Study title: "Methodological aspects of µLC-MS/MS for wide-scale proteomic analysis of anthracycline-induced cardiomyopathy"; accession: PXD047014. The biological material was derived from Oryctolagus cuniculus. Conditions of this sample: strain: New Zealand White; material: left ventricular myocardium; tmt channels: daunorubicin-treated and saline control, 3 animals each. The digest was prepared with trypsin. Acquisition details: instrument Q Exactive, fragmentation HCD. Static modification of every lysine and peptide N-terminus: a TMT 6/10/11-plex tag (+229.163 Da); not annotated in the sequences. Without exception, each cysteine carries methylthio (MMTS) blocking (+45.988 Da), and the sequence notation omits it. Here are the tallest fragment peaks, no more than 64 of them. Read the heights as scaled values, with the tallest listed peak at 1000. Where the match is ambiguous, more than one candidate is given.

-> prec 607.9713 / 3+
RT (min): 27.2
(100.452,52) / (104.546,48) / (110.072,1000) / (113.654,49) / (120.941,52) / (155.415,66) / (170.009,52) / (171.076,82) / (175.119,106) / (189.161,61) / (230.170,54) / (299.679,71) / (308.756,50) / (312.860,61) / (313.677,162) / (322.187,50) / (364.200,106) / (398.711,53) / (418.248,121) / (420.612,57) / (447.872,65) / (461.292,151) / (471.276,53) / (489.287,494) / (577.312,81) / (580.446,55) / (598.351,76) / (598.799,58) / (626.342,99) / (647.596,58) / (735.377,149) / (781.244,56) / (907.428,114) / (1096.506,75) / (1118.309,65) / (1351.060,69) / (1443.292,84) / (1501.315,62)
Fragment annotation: {"175.119": "y1+ +R", "577.312": "y5+", "735.377": "y7+ +GT", "907.428": "y9+ +GD", "418.248": "b2+ +TS", "489.287": "b3+ +A", "626.342": "b4+ +H", "313.677": "b4++", "364.200": "b5++ +T", "471.276": "b3-H2O+", "398.711": "b6-H2O++", "461.292": "a3+", "598.351": "a4+", "110.072": "immonium H", "230.170": "whole tag"}
Best candidate: TSAHTSTGDGTAMVTR (99%)
Modified residues: only the fixed ones
Elemental formula: C70[13C]4H125N22[15N]O28S
Calculated monoisotopic mass: 1820.8890 Da
Precursor error: +1.7 ppm
Bond coverage: 8 of 15
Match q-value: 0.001
Protein: Succinate dehydrogenase [ubiquinone] flavoprotein subunit, mitochondrial (SDHA, G1U7G6)
Organism: Oryctolagus cuniculus
Observed mass: 1820.892 Da
Cleavage: one end was not made by the enzyme